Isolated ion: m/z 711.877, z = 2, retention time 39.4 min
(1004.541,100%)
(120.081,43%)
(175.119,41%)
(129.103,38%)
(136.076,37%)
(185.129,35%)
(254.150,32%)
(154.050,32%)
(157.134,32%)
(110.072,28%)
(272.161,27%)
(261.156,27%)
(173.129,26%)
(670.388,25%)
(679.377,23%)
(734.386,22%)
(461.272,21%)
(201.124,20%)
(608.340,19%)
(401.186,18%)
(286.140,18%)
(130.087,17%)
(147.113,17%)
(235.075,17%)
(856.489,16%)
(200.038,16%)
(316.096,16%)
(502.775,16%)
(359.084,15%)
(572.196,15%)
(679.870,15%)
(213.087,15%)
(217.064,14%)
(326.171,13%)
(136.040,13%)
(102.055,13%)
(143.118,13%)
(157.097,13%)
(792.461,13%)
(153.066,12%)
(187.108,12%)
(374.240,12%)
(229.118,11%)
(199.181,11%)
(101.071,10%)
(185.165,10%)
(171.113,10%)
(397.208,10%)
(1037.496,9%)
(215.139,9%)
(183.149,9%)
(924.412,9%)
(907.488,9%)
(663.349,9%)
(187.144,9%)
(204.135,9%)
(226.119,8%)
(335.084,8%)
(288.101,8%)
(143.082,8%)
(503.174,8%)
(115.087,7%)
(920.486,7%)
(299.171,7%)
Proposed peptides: {"LASM(+15.99)PDIAFSIGGK": 0.99}
Calculated mass: 1421.7225 Da | Intensity explained: 59% | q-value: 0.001 | Protein: Peptidase A1 domain-containing protein (CFC21_035686, A0A9R1F7C7) | Residues: 415-428 | Precursor neutral mass: 1421.739 Da
Fragment assignments:
(1004.541,100%) (y10)
(120.081,43%) (immonium F)
(175.119,41%) (?)
(129.103,38%) (y1-H2O)
(136.076,37%) (?)
(185.129,35%) (b2)
(254.150,32%) (b3-H2O)
(154.050,32%) (?)
(157.134,32%) (a2)
(110.072,28%) (?)
(272.161,27%) (b3)
(261.156,27%) (y3)
(173.129,26%) (internal SI-CO)
(670.388,25%) (?)
(679.377,23%) (y7)
(734.386,22%) (?)
(461.272,21%) (y5)
(201.124,20%) (internal SI)
(608.340,19%) (y6)
(401.186,18%) (b4-H2O)
(286.140,18%) (?)
(130.087,17%) (y1-NH3)
(147.113,17%) (y1)
(235.075,17%) (internal SM(+15.99))
(856.489,16%) (?)
(200.038,16%) (?)
(316.096,16%) (?)
(502.775,16%) (y10(2+))
(359.084,15%) (?)
(572.196,15%) (?)
(679.870,15%) (parent-CH4SO(2+))
(213.087,15%) (internal PD)
(217.064,14%) (internal SM(+15.99)-H2O)
(326.171,13%) (internal PDI)
(136.040,13%) (?)
(102.055,13%) (?)
(143.118,13%) (internal IG-CO)
(157.097,13%) (?)
(792.461,13%) (y8)
(153.066,12%) (?)
(187.108,12%) (y2-NH3)
(374.240,12%) (y4)
(229.118,11%) (internal DI)
(199.181,11%) (?)
(101.071,10%) (?)
(185.165,10%) (?)
(171.113,10%) (internal IG)
(397.208,10%) (internal PDIA)
(1037.496,9%) (?)
(215.139,9%) (?)
(183.149,9%) (?)
(924.412,9%) (?)
(907.488,9%) (y9)
(663.349,9%) (?)
(187.144,9%) (?)
(204.135,9%) (y2)
(226.119,8%) (?)
(335.084,8%) (?)
(288.101,8%) (?)
(143.082,8%) (?)
(503.174,8%) (?)
(115.087,7%) (?)
(920.486,7%) (?)
(299.171,7%) (?)

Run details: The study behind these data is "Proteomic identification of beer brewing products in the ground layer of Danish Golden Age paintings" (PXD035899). Experimental condition: material: painting ground layer (canvas). The peptides result from digestion with trypsin. Peptides were fragmented with HCD and the spectra were recorded on Q Exactive HF.